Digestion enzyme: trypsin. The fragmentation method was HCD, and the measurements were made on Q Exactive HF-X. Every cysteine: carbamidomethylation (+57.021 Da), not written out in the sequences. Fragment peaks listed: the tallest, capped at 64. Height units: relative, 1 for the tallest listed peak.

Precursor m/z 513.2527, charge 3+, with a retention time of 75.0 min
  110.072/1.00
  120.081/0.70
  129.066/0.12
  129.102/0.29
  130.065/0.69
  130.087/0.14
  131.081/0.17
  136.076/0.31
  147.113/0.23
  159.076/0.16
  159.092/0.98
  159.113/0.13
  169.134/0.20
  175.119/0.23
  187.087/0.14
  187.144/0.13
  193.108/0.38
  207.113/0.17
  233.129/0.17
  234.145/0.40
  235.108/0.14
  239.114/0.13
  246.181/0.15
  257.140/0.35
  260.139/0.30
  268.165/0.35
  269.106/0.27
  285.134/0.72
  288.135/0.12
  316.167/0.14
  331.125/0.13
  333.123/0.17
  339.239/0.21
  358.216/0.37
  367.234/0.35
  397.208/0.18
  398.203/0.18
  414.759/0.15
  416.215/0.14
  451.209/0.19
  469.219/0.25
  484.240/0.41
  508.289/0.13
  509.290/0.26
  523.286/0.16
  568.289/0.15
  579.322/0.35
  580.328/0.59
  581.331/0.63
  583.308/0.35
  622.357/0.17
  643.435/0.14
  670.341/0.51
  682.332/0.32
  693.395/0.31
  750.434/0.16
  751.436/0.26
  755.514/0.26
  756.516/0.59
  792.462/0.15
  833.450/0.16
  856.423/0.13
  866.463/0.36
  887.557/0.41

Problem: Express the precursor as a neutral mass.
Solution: 1536.736 Da [(m/z − 1.00728) × 3].

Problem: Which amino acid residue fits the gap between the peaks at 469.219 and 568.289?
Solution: Gap 99.070: valine (V), residue mass 99.068.

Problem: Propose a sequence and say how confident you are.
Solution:
1. HFPSVNWSVSYSK	almost certain, 99%

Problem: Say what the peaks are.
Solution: 147.113 [y1], 234.145 [y2], 397.208 [y3], 484.240 [y4], 583.308 [y5], 670.341 [y6], 856.423 [y7], 285.134 [b2], 469.219 [b4], 568.289 [b5], 682.332 [b6], 129.102 [y1-H2O], 130.087 [y1-NH3], 451.209 [b4-H2O], 257.140 [a2], 398.203 [int(PSVN)], 110.072 [Imm-H], 120.081 [Imm-F], 136.076 [Imm-Y], 159.092 [Imm-W]

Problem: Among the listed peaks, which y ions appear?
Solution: y1, y2, y3, y4, y5, y6 and y7.